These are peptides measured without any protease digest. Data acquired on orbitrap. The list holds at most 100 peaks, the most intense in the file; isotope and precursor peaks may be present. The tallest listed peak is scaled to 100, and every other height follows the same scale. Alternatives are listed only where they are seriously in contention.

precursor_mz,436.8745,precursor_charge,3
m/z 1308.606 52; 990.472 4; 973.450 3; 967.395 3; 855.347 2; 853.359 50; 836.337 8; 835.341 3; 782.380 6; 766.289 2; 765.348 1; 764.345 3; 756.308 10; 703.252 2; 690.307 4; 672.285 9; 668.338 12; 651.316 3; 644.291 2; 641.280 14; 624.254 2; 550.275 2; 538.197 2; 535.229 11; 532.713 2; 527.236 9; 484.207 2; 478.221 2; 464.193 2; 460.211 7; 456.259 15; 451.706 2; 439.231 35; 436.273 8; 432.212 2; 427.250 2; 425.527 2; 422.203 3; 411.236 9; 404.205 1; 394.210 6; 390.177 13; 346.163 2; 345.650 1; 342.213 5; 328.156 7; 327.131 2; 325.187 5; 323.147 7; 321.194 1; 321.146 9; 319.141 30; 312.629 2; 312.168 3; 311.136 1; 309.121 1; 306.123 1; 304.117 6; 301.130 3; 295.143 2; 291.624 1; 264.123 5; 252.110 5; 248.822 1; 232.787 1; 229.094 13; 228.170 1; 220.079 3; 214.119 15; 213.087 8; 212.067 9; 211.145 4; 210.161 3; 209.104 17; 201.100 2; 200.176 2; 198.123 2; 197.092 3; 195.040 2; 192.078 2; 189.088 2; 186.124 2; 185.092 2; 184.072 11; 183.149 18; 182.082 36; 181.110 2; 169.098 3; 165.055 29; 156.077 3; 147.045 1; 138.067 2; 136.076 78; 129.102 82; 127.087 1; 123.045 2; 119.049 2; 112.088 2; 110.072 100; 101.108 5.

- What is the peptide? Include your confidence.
  KVNNPDNHAHY (0.99)

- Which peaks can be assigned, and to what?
  y1 (182.08); y2 (319.14); y3 (390.18); y4 (527.24); y4 2+ (264.12); y5 (641.28); y5 2+ (321.15); y6 (756.31); y7 (853.36); y8 (967.40); y8 2+ (484.21); b2 (228.17); b3 (342.21); b4 (456.26); b6 (668.34); b7 (782.38); b9 (990.47); y2-H2O (301.13); y5-NH3 (624.25); y5-NH3 2+ (312.63); y7-H2O (835.34); y7-NH3 (836.34); y9-NH3 2+ (532.71); b2-H2O (210.16); b2-NH3 (211.15); b3-NH3 (325.19); b4-NH3 (439.23); b6-NH3 (651.32); b8-NH3 2+ (451.71); b9-NH3 (973.45); a1 (101.11); a2 (200.18); p (1308.61); internal HA-CO (181.11); internal PD-CO (185.09); internal VN-CO (186.12); internal NN-CO (201.10); internal HA (209.10); internal PD (213.09); internal VN (214.12); internal NN (229.09); internal NH (252.11); internal NHA (323.15); internal NPD (327.13); internal HAH (346.16); internal PDNH (464.19); internal PDNHA (535.23); internal PDNHAH (672.29); imm. H (110.07); imm. Y (136.08)